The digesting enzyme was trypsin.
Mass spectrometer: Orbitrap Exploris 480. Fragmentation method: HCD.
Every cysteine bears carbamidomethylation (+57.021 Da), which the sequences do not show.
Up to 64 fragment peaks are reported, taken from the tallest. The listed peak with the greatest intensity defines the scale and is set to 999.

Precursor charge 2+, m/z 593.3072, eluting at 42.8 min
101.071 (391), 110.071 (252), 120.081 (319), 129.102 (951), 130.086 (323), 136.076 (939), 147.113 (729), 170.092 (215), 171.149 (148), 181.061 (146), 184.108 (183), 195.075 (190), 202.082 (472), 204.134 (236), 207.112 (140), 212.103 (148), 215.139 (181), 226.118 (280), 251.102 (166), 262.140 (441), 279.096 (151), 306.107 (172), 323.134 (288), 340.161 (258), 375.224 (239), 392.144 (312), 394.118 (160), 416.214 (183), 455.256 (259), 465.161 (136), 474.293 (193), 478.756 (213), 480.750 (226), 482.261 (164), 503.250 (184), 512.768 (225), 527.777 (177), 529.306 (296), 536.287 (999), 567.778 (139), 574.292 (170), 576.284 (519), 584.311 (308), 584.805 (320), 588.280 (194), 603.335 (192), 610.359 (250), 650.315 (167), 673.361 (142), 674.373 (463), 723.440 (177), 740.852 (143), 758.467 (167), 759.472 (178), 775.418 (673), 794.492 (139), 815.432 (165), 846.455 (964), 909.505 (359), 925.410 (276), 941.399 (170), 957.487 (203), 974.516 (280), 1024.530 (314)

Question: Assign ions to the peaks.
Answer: 147.113 -> y1 +K | 262.140 -> y2 +D | 375.224 -> y3 +I | 474.293 -> y4 +V | 603.335 -> y5 +E | 674.373 -> y6 +A | 775.418 -> y7 +T | 846.455 -> y8 +A | 974.516 -> y9 +Q | 536.287 -> y10 2+ +P | 212.103 -> b2 +NP | 340.161 -> b3 +Q | 129.102 -> y1-H2O | 130.086 -> y1-NH3 | 957.487 -> y9-NH3 | 478.756 -> y9-H2O 2+ | 527.777 -> y10-NH3 2+ | 195.075 -> b2-NH3 | 323.134 -> b3-NH3 | 184.108 -> a2 | 226.118 -> internal PQ | 101.071 -> immonium Q

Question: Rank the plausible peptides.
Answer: NPQATAEVIDK
Est. probability: 0.99
Alternative assignments: none

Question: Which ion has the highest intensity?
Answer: mz=536.287; ion=y10 2+; description=the last 10 residues (PQATAEVIDK), charge 2+

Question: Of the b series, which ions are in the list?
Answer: b2 and b3.